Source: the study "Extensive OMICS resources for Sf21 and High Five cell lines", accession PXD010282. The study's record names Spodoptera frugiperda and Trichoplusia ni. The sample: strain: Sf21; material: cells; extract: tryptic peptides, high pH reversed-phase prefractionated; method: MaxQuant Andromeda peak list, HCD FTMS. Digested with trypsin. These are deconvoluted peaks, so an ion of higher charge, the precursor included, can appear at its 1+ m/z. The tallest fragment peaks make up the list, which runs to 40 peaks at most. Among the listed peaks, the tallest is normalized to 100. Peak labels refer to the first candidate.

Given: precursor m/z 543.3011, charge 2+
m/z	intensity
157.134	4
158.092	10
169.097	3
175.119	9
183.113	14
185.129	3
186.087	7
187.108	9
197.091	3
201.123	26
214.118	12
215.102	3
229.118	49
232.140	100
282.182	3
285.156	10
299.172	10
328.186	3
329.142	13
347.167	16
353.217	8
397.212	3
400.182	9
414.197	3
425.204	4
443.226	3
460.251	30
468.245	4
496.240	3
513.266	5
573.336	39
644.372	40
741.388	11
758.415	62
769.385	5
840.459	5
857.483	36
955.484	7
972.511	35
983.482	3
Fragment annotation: y1 +R 175.119, y2 +G 232.140, y3 +D 347.167, y4 +I 460.251, y5 +L 573.336, y6 +A 644.372, y7 +N 758.415, y8 +V 857.483, y9 +D 972.511, b2 +ID 229.118, b3 +V 328.186, b5 +NA 513.266, y1-NH3 158.092, y4-NH3 443.226, y7-NH3 741.388, y8-NH3 840.459, y9-NH3 955.484, b4-NH3 425.204, b5-NH3 496.240, a2 201.123, internal AL-CO 157.134, internal AL 185.129, internal NA 186.087, internal DV-CO 187.108, internal VN 214.118, internal DV 215.102, internal VNA 285.156, internal NAL 299.172, internal DVNA 400.182
ID: IDVNALIDGR
How sure: near certain
Chemical formula: C46H80N14O16; Error: -0.0 ppm; Explained intensity: 90%; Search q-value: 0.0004